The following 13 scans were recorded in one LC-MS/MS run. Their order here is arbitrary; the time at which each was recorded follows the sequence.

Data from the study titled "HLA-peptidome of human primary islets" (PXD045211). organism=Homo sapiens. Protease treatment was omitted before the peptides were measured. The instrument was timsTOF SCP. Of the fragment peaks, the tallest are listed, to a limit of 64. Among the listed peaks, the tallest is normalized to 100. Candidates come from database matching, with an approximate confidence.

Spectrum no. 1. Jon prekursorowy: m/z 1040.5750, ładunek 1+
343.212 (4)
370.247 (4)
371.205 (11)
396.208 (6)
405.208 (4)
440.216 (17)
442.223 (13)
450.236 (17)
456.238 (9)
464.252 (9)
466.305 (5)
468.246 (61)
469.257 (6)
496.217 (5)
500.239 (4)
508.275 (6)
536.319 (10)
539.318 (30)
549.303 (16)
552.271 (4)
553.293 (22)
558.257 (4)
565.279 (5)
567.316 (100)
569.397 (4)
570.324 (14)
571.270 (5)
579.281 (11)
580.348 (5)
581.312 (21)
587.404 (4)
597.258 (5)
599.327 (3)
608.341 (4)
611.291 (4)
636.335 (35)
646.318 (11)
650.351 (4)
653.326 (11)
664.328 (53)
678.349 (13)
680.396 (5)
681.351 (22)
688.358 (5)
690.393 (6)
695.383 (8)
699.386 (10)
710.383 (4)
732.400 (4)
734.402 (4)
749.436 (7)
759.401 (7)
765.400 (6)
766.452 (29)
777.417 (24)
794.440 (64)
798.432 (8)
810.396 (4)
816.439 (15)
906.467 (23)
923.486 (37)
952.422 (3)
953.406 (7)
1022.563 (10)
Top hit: (pyro)-QIKDVNLEV (99%)
Ion assignments: b5 at 567.316, b7 at 794.440, b4 at 468.246, b6-NH3 at 664.328, b8 at 923.486, a5 at 539.318, a7 at 766.452, b7-NH3 at 777.417, b8-NH3 at 906.467, b6 at 681.351, b4-H2O at 450.236, b5-H2O at 549.303, y7 at 816.439, precursor-H2O at 1022.563, y4-H2O at 456.238, y7-H2O at 798.432, b4 iso1 at 469.257, y6 at 688.358
RT (min): 52.3

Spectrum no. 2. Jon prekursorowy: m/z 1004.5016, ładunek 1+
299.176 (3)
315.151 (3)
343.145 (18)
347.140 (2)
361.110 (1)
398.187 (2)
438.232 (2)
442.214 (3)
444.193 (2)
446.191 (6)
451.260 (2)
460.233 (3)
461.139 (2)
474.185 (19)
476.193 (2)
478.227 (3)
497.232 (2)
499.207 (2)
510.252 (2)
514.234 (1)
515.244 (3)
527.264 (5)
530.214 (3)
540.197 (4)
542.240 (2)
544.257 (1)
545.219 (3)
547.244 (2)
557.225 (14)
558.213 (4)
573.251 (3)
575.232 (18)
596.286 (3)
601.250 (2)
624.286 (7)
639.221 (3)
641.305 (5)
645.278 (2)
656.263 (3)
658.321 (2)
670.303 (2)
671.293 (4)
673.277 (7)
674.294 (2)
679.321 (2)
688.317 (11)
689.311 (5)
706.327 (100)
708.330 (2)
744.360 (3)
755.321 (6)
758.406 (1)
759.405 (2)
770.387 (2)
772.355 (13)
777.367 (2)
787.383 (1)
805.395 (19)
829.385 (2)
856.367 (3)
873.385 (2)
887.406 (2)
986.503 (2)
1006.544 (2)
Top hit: AQVPMNMTI (99%)
Ion assignments: y6 at 706.327, PMNM internal at 474.185, y7 at 805.395, PMNMT internal at 575.232, PMN internal at 343.145, b7 at 772.355, y6-H2O at 688.317, b6-NH3 at 624.286, b7-NH3 at 755.321, b6 at 641.305, y6-NH3 at 689.311, b5 at 527.264, b3 at 299.176, y4 at 478.227, VPMN internal at 442.214, b8-NH3 at 856.367, a7 at 744.360, y4-H2O at 460.233, NMT internal at 347.140, b8 at 873.385, precursor-H2O at 986.503, b5-NH3 at 510.252, y7-H2O at 787.383
RT (min): 50.7

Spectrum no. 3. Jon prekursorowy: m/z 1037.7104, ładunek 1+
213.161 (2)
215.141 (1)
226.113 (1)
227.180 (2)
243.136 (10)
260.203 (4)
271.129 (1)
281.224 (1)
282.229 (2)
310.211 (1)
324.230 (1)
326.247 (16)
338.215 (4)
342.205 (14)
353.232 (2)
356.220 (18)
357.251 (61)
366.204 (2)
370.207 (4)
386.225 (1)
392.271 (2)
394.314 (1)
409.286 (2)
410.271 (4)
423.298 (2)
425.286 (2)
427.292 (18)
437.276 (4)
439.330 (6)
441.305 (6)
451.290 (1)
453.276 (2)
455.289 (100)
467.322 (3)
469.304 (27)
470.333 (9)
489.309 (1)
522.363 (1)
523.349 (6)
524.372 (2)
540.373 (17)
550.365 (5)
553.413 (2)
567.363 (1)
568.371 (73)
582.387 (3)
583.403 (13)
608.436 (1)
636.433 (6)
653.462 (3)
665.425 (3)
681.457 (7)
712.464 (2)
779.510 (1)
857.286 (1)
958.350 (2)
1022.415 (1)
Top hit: IVLELIPLK (99%)
Ion assignments: b4 at 455.289, b5 at 568.371, y3 at 357.251, LELI internal at 469.304, LEL internal at 356.220, a4 at 427.292, a5 at 540.373, b3 at 326.247, VLE internal at 342.205, LE internal at 243.136, y4 at 470.333, b6 at 681.457, b5-H2O at 550.365, y2 at 260.203, LEL-H2O internal at 338.215, b4-H2O at 437.276, a6 at 653.462, y6 at 712.464, b2 at 213.161, LI internal at 227.180, ELIP internal at 453.276, LIP internal at 324.230, LE-CO internal at 215.141
RT (min): 61.5

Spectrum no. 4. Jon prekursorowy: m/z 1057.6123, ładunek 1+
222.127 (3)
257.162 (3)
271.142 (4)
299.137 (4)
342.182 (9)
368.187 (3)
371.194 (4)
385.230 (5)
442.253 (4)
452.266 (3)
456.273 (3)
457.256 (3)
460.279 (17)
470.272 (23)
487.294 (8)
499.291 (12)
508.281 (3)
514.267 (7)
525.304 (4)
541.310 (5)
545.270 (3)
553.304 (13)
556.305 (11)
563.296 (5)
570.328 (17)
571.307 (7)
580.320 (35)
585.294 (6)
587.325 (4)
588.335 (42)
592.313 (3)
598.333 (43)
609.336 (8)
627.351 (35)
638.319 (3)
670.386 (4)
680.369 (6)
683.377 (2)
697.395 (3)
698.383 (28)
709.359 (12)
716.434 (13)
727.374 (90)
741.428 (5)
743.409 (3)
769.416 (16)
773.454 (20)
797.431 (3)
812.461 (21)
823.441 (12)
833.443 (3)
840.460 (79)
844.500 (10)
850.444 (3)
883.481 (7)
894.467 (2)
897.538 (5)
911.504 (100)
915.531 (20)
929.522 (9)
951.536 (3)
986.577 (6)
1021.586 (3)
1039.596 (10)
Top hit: AAAAGKQELAK (99%)
Ion assignments: b10 at 911.504, b8 at 727.374, b9 at 840.460, b7 at 598.333, y5 at 588.335, b7-H2O at 580.320, b6 at 470.272, a9 at 812.461, y9 at 915.531, y7 at 773.454, y4 at 460.279, y5-H2O at 570.328, y6 at 716.434, b8-H2O at 709.359, KQEL internal at 499.291, b9-NH3 at 823.441, y8 at 844.500, precursor-H2O at 1039.596, b5 at 342.182, y5-NH3 at 571.307, y10 at 986.577, y9-H2O at 897.538, AAAG internal at 271.142, QEL internal at 371.194, b6-H2O at 452.266, KQ internal at 257.162, b10-NH3 at 894.467
RT (min): 11.4

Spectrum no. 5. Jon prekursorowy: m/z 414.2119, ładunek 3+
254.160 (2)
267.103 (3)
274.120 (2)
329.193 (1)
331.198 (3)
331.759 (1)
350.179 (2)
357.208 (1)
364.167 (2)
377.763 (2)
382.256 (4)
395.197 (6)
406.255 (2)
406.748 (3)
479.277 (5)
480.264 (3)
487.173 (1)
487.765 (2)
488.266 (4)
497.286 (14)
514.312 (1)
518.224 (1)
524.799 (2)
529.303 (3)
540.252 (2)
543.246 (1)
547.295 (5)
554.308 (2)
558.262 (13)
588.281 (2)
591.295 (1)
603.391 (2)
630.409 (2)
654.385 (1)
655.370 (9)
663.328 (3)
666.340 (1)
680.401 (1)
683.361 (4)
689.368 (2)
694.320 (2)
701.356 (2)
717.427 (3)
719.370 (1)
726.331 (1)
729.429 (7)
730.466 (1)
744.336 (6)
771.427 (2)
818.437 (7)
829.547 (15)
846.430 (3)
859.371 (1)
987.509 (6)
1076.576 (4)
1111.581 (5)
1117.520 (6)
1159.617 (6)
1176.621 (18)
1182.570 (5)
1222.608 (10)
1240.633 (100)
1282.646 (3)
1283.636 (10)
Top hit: RPKDWYKTM(ox) (99%)
Ion assignments: precursor at 1240.633, b4 at 497.286, y4 at 558.262, a5 at 655.370, a6 at 818.437, y3 at 395.197, y5 at 744.336, b4-H2O at 479.277, b3 at 382.256, b5 at 683.361, b6 at 846.430, y2 at 267.103, y3-CH4SO at 331.198, b4-NH3 at 480.264, y4-H2O at 540.252, b2 at 254.160, b7^2 at 487.765, y5-NH3^2 at 364.167, b5-NH3 at 666.340, y5-H2O at 726.331, y6 at 859.371
RT (min): 10.5

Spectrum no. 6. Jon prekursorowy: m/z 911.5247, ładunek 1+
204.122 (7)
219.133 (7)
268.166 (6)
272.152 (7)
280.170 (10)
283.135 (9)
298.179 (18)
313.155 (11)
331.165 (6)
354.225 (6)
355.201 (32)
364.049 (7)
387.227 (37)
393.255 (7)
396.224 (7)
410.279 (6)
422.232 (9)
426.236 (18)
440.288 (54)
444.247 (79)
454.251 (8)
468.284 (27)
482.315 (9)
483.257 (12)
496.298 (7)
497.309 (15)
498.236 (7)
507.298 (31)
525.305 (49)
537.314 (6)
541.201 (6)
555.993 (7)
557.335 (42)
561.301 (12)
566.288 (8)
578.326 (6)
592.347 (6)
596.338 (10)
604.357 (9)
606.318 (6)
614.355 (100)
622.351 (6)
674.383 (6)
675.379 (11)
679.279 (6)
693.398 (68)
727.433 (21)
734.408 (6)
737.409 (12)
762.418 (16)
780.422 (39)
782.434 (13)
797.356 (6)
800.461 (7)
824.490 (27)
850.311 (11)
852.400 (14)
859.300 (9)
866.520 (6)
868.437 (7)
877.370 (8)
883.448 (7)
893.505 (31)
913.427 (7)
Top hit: SPLGLGPASL (99%)
Ion assignments: y7 at 614.355, y5 at 444.247, b8 at 693.398, a5 at 440.288, b6 at 525.305, y6 at 557.335, b9 at 780.422, y4 at 387.227, b4 at 355.201, precursor-H2O at 893.505, b6-H2O at 507.298, y9 at 824.490, b5 at 468.284, y8 at 727.433, b3 at 298.179, y5-H2O at 426.236, b9-H2O at 762.418, a6 at 497.309, GPAS internal at 313.155, b8-H2O at 675.379, y7-H2O at 596.338, b7-H2O at 604.357, y2 at 219.133, PLG internal at 268.166, b7 at 622.351
RT (min): 55.8

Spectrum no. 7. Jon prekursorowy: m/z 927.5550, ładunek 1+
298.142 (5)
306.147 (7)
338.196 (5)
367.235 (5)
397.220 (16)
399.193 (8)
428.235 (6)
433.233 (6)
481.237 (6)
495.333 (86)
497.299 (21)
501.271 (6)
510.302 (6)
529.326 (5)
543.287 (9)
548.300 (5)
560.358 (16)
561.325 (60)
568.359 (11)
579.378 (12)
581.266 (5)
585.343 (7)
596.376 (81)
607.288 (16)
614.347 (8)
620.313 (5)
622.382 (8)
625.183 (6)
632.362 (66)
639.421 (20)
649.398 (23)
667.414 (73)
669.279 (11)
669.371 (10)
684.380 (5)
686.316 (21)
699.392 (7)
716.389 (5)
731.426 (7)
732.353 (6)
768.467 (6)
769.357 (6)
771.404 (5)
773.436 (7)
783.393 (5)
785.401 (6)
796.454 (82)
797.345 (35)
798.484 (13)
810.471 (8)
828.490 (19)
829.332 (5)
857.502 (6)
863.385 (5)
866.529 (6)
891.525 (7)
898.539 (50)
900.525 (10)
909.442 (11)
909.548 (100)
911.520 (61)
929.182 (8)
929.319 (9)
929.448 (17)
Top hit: VPVAKTAEL (99%)
Ion assignments: precursor-H2O at 909.548, b5 at 495.333, b8 at 796.454, b6 at 596.376, b7 at 667.414, y6 at 632.362, y5 at 561.325, b7-H2O at 649.398, a7 at 639.421, y8 at 828.490, y6-H2O at 614.347, y8-H2O at 810.471, y7 at 731.426, y4 at 433.233, a8 at 768.467, b4 at 367.235
RT (min): 24.8

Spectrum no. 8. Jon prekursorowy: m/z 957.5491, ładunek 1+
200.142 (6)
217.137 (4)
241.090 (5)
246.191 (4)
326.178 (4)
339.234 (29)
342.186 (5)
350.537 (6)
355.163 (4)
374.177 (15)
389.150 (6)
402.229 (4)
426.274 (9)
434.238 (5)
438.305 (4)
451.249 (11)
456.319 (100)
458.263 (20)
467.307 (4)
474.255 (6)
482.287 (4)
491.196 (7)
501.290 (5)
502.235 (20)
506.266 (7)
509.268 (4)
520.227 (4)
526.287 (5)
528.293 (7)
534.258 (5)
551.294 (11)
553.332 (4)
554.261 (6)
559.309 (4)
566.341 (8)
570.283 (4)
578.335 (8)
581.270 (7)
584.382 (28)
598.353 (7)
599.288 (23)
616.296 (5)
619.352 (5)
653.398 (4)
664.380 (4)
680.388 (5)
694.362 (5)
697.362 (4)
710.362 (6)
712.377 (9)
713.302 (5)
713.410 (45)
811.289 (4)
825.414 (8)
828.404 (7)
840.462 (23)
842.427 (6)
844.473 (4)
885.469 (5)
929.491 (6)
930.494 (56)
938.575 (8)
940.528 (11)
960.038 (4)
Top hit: LMEQPIKV (99%)
Ion assignments: y4 at 456.319, y6 at 713.410, y5 at 584.382, b7 at 840.462, b5 at 599.288, b4 at 502.235, b3 at 374.177, precursor-NH3 at 940.528, b6 at 712.377, b5-H2O at 581.270, MEQ internal at 389.150, b6-H2O at 694.362, y4-H2O at 438.305, a2 at 217.137, y7 at 844.473, QPIK internal at 467.307, EQP internal at 355.163
RT (min): 40.5

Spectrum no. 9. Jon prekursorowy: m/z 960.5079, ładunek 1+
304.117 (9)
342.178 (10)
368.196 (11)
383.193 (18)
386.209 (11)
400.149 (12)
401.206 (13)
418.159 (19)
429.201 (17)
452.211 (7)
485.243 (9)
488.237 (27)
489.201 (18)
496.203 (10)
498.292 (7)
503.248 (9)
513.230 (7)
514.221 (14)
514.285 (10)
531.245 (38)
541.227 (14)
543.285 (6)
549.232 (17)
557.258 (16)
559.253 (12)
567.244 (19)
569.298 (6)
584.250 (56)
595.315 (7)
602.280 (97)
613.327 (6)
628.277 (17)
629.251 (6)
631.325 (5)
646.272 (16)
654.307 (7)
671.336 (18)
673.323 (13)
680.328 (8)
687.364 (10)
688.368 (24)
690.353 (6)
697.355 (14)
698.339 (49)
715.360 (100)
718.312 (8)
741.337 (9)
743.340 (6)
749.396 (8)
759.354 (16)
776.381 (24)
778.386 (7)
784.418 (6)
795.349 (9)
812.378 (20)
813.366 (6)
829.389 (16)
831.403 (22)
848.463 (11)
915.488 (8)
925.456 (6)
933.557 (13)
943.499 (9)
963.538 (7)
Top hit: AISESNINL (99%)
Ion assignments: b7 at 715.360, b6 at 602.280, b7-NH3 at 698.339, b5 at 488.237, y7 at 776.381, b8-NH3 at 812.378, SESN internal at 418.159, y6-H2O at 671.336, b4-H2O at 383.193, y7-NH3 at 759.354, b7-H2O at 697.355, b4 at 401.206, a7 at 687.364, NIN internal at 342.178, SES internal at 304.117, y5-NH3 at 543.285
RT (min): 41.7

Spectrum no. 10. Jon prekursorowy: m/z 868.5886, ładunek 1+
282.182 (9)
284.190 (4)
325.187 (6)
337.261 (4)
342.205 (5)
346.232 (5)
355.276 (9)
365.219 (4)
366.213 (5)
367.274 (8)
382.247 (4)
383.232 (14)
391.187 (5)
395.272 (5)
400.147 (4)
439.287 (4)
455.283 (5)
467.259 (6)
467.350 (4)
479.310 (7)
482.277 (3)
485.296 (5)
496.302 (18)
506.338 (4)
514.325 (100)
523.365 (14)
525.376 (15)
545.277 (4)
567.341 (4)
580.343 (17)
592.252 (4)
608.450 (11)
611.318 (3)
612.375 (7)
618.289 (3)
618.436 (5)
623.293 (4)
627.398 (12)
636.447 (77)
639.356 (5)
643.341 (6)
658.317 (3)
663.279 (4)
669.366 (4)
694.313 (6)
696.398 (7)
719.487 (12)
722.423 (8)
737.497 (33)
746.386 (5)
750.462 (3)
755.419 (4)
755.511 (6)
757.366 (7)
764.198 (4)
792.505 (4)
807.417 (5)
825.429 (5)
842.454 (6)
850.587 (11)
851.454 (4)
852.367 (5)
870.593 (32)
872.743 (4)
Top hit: KLLPAITI (99%)
Ion assignments: y5 at 514.325, b6 at 636.447, b7 at 737.497, y5-H2O at 496.302, b5 at 523.365, PAIT internal at 383.232, b7-H2O at 719.487, y6 at 627.398, precursor-H2O at 850.587, a6 at 608.450, b3 at 355.276, LPA internal at 282.182, LLPA internal at 395.272, y3 at 346.232, b6-H2O at 618.436, b5-NH3 at 506.338
RT (min): 52.2

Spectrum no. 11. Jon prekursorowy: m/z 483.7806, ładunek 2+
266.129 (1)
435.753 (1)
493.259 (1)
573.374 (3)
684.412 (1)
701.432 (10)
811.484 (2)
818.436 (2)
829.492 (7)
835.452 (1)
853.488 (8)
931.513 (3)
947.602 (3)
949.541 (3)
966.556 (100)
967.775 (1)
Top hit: HQQVVSRI (95%)
Ion assignments: precursor at 966.556, y6 at 701.432, y7 at 829.492, y5 at 573.374, y7-H2O at 811.484, b7-NH3 at 818.436, b2 at 266.129, b4 at 493.259, y6-NH3 at 684.412, b7 at 835.452
RT (min): 11.2

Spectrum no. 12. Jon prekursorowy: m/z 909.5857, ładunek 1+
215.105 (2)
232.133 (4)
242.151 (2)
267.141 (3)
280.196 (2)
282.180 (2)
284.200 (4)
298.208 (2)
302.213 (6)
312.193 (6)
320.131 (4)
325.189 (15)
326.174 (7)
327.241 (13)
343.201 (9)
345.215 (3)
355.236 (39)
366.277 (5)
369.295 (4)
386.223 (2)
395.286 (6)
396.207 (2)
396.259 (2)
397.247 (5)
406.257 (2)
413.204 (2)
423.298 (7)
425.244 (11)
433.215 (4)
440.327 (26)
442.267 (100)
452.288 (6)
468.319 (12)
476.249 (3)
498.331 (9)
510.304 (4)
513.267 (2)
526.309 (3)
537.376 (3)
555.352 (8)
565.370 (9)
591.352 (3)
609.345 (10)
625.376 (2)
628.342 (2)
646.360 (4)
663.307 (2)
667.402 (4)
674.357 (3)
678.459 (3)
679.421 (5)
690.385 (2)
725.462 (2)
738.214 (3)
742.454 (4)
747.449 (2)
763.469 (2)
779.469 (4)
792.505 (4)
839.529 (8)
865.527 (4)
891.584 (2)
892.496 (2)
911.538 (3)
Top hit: ALLGIPLNV (98%)
Ion assignments: y4 at 442.267, b4 at 355.236, a5 at 440.327, PLN internal at 325.189, a4 at 327.241, b5 at 468.319, y4-NH3 at 425.244, b6 at 565.370, y5 at 555.352, LLG internal at 284.200, y2 at 232.133, b8 at 792.505, y3 at 345.215, b7 at 678.459, a6 at 537.376, b3 at 298.208, y7 at 725.462, precursor-H2O at 891.584
RT (min): 70.6

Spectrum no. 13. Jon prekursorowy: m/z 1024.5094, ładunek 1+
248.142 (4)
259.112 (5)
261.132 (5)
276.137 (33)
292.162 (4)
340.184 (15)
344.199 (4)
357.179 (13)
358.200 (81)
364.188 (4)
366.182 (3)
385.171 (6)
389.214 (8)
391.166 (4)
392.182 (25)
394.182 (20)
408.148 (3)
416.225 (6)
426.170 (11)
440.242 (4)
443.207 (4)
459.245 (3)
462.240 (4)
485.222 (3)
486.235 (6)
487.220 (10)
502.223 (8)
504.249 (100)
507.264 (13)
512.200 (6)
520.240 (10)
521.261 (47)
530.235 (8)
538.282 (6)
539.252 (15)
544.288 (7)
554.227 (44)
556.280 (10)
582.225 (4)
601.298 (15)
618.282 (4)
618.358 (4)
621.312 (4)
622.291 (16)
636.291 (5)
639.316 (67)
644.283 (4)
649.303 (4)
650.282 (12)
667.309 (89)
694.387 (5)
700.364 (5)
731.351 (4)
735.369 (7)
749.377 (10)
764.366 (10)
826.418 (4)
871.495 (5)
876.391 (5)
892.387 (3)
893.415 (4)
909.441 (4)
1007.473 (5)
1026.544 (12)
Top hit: FQIDYPEI (99%)
Ion assignments: b4 at 504.249, b5 at 667.309, y3 at 358.200, a5 at 639.316, y4 at 521.261, b2 at 276.137, IDY internal at 392.182, y3-H2O at 340.184, QID internal at 357.179, b5-NH3 at 650.282, b4-NH3 at 487.220, b6 at 764.366, y6 at 749.377, QIDY internal at 520.240, b4-H2O at 486.235, b7-NH3 at 876.391, precursor-NH3 at 1007.473, y5 at 636.291, y5-H2O at 618.282, b7 at 893.415, b5-H2O at 649.303, a2 at 248.142
RT (min): 61.1